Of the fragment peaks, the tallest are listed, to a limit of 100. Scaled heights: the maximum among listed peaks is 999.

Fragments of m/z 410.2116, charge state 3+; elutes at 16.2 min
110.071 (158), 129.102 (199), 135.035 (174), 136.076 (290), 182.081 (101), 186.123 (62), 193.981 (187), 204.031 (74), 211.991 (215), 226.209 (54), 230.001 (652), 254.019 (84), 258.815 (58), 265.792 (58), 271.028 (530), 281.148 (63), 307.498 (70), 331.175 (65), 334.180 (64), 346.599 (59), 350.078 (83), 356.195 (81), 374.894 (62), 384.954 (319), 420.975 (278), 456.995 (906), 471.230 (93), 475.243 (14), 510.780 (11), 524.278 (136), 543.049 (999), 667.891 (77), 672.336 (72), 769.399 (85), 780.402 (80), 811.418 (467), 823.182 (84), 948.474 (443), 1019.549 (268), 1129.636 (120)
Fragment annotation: 182.081 [y1] | 281.148 [y2] | 331.175 [y5++] | 471.230 [b4] | 811.418 [b7] | 948.474 [b8] | 524.278 [b9++] | 110.071 [immonium H] | 136.076 [immonium Y]
Possible peptides:
#1 REQGPSRHVY [secure, 99%]
Mods: none
Monoisotopic mass: 1227.6109 Da
Backbone bonds with an ion: 5 of 9
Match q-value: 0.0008
Taxon: Homo sapiens
Stretches of unproven order: R1-G4, S6-R7

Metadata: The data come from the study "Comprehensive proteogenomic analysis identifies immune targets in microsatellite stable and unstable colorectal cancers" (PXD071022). The sample material stems from Homo sapiens. The sample: material: primary tumor tissue (sigmoid colon); clinical group: colon adenocarcinoma; extract: HLA class I peptides (W6/32 immunoprecipitation). No digest: the peptides were measured without adding a protease. Acquired on Orbitrap Ascend.